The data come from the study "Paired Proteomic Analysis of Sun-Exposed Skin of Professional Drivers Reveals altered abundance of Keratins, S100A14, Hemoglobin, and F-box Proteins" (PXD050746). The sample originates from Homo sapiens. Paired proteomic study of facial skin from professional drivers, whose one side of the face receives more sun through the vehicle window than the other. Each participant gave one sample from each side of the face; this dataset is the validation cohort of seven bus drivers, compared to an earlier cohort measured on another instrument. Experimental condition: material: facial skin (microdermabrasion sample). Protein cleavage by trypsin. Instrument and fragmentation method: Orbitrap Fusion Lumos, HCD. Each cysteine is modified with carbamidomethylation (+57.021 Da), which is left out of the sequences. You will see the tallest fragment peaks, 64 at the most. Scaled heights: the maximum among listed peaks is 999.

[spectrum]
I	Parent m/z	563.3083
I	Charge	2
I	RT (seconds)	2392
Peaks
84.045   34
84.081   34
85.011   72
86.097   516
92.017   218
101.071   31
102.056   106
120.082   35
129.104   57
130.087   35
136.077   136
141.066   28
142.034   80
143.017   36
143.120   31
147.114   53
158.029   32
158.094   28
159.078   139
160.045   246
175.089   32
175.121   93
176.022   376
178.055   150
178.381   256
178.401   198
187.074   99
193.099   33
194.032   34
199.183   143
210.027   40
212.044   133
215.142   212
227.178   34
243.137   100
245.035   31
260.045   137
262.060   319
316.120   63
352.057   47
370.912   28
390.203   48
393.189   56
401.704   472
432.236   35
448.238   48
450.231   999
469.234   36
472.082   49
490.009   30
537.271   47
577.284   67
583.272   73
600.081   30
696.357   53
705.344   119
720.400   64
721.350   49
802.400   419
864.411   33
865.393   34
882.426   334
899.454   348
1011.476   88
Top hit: LLPPQELCR (0.99)
Modifications: only the fixed ones
Elemental formula: C49H84N14O14S
Theoretical neutral mass: 1124.6012 Da
Precursor error: +0.7 ppm
Bonds covered: 6 of 8
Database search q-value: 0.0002
Source protein: Proactivator polypeptide-like 1 (PSAPL1, Q6NUJ1)
Location: 241-249
Organism: Homo sapiens
Precursor neutral mass: 1124.602 Da
Residues the ladder does not order: L7-C8
Matched peaks:
175.121  y1
448.238  y3
577.284  y4
705.344  y5
802.400  y6
401.704  y6^2
899.454  y7
450.231  y7^2
227.178  b2
158.094  y1-17
393.189  y6-17^2
882.426  y7-17
199.183  a2
215.142  internal EL-28
243.137  internal EL
84.045  imm(E-18)
86.097  imm(L/I)
101.071  imm(Q)
102.056  imm(E)